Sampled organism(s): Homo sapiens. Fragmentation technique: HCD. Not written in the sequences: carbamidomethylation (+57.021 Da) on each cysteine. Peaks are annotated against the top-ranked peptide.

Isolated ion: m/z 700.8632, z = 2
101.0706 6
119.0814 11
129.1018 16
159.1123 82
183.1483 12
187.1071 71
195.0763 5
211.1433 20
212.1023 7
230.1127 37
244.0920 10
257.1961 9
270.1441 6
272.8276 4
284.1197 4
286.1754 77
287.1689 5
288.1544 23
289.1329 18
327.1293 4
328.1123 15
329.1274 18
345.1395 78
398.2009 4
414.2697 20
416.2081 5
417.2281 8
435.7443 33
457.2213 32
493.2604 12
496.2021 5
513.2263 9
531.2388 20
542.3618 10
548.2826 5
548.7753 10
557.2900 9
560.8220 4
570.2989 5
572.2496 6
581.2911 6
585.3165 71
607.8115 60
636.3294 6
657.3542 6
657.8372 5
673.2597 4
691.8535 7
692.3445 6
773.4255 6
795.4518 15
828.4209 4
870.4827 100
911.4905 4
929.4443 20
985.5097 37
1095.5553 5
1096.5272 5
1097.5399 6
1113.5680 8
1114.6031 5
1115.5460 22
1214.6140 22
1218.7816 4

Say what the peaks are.
286.18 is y3+ | 414.27 is y4+ | 542.36 is y5+ | 773.43 is y7+ | 870.48 is y8+ | 435.74 is y8++ | 985.51 is y9+ | 493.26 is y9++ | 1113.57 is y10+ | 557.29 is y10++ | 1214.61 is y11+ | 607.81 is y11++ | 187.11 is b2+ | 288.15 is b3+ | 416.21 is b4+ | 531.24 is b5+ | 1115.55 is b10+ | 1095.56 is y10-H2O+ | 548.28 is y10-H2O++ | 548.78 is y10-NH3++ | 270.14 is b3-H2O+ | 398.20 is b4-H2O+ | 513.23 is b5-H2O+ | 1097.54 is b10-H2O+ | 159.11 is a2+ | 691.85 is p-H2O++ | 692.34 is p-NH3++ | 183.15 is int(PL-CO) | 211.14 is int(PL) | 212.10 is int(TQ-H2O) | 230.11 is int(TQ) | 244.09 is int(QD) | 257.20 is int(KK) | 289.13 is int(CK) | 327.13 is int(TQD-H2O) | 329.13 is int(PAC) | 345.14 is int(TQD) | 417.23 is int(CKK) | 457.22 is int(PACK) | 585.32 is int(PACKK) | 101.07 is immonium Q

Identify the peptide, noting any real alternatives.
1) SVTQDPACKKPLG | very high, 99%

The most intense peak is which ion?
The ion y8+ gives the peak at m/z 870.4827; it corresponds to the last 8 residues (PACKKPLG), charge 1+.

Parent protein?
3-hydroxyanthranilate 3,4-dioxygenase (HAAO, P46952), residues 274 to 286.